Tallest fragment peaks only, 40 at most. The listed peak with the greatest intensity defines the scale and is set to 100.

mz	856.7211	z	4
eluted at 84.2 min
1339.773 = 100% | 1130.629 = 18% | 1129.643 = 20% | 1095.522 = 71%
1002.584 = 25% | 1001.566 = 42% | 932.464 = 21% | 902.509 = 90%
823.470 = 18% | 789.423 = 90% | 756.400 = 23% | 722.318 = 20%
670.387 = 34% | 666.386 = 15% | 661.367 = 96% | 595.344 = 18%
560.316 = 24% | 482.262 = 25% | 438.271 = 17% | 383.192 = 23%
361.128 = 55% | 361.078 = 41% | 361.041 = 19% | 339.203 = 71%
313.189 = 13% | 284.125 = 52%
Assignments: 284.125 (internal PGE), 313.189 (internal IAQ), 339.203 (internal PLQ), 383.192 (internal PGEV), 438.271 (internal VPLQ), 482.262 (internal PGEVV), 560.316 (y5), 595.344 (internal PGEVVI), 661.367 (y6), 670.387 (y12^2+), 722.318 (b6), 789.423 (y7), 823.470 (y15-H2O^2+), 902.509 (y8), 932.464 (b8), 1001.566 (y9), 1095.522 (b9), 1129.643 (y10), 1339.773 (y12)
Assignment: FSQDPFPLYPGEVVIAQPVPLQVIQTNSALR
ID confidence: 0.90
Molecular formula: C159H247N39O45
Calculated mass: 3422.8238 Da
Error: +9.2 ppm
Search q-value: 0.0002
Protein: Major vault protein beta (mvpB, P54659)
Residues: 96-126
Protein's organism: Dictyostelium discoideum
Residues whose order the peaks leave open: F1-F6, P7-L8, P10-V19, P20-L21, N27-R31

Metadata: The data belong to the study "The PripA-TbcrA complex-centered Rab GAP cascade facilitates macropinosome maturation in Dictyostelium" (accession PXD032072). Organism(s): Dictyostelium discoideum. Protease used: trypsin. The instrument was Q Exactive, and the fragmentation method was HCD.